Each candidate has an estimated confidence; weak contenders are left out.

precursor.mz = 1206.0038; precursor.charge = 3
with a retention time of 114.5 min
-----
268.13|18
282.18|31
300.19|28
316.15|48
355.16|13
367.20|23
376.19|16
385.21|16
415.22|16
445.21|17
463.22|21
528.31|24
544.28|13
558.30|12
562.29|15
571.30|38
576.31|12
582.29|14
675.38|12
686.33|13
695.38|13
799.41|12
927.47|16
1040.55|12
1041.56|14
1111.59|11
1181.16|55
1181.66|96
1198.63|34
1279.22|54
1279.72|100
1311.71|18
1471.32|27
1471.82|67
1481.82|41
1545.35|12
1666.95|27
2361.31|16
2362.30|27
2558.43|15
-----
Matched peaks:
571.30: y5+
686.33: y6+
799.41: y7+
927.47: y8+
1040.55: y9+
1111.59: y10+
1198.63: y11+
1311.71: y12+
1481.82: y14+
1666.95: y15+
2361.31: y21+
1181.16: y21++
1279.22: y23++
1471.32: y27++
300.19: b3+
528.31: b5+
675.38: b6+
282.18: b3-H2O+
1041.56: b10-H2O+
2558.43: b24-H2O+
1279.72: b24-H2O++
316.15: int SLD
355.16: int PQE
376.19: int LDF
385.21: int PTSV
415.22: int VSLD
463.22: int SLDF
695.38: int PQENLI
1181.66: y21++ isotope
1471.82: y27++ isotope
2362.30: y21+ isotope
Top hit: IVSLDFPTSVPVPQENLIK[+57.0215]GLISALQLDTSAHR
Match confidence: 40%
Other candidates: nothing close

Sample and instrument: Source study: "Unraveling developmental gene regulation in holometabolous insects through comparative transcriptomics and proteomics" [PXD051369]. Sample origin: Bombyx mori. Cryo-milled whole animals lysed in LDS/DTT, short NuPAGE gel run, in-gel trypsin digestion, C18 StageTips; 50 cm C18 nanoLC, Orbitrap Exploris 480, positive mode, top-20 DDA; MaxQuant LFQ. Conditions of this sample: material: whole animal; time: egg, freshly laid (white); stage: egg. The protease here was trypsin. Acquired on Orbitrap Exploris 480 with HCD.